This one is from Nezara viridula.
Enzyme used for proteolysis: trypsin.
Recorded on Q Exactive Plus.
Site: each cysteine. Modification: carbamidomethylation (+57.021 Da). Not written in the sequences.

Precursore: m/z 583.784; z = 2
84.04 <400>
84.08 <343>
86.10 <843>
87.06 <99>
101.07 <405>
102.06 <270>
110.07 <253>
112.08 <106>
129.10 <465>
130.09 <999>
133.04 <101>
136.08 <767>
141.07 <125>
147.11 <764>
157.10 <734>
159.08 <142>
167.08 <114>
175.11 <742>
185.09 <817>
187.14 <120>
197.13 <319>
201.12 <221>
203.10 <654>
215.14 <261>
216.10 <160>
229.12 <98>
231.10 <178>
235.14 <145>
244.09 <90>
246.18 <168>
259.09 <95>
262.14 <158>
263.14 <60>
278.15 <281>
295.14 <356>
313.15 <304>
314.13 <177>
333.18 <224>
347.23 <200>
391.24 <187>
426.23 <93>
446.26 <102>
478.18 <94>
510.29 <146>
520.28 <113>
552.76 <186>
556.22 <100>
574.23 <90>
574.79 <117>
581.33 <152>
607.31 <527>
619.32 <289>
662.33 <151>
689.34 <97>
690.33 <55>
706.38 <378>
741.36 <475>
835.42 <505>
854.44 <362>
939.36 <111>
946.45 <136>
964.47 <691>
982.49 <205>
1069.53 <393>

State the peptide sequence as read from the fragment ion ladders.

The 2+ precursor ion, m/z 583.784, has neutral mass 1165.553 Da.

In the y series, reading runs from the C-terminus and begins at water plus a proton (19.018):
y1 147.11: +128.09 = K
y2 278.15: +131.04 = M
y3 391.24: +113.09 = L/I
y4 520.28: +129.04 = E
y5 607.31: +87.03 = S
y6 706.38: +99.07 = V
y7 835.42: +129.04 = E
y8 964.47: +129.05 = E
Gap from the last y ion to MH+: 202.09 = a gap that fits A + M, or T + T (order open)

Result: [gap 202.09]EEVSELMK, incomplete where a mass is shown. Read L as L or I.

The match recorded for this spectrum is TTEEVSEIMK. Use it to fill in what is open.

TT accounts for the 202.09 gap (calc. 202.095).
Peptide mass: 1165.554 Da (calculated).

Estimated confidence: 99%
Ion assignments: immonium E-H2O = 84.04 | immonium K-NH3 = 84.08 | immonium L/I = 86.10 | immonium E = 102.06 | y1-H2O = 129.10 | y1-NH3 = 130.09 | y1 = 147.11 | a2 = 175.11 | b2-H2O = 185.09 | int. EV-CO = 201.12 | b2 = 203.10 | int. EV = 229.12 | int. TE = 231.10 | int. EE = 259.09 | y2 = 278.15 | b3-H2O = 314.13 | y3 = 391.24 | y4 = 520.28 | y5 = 607.31 | y6 = 706.38 | y7 = 835.42 | y8-H2O = 946.45 | y8 = 964.47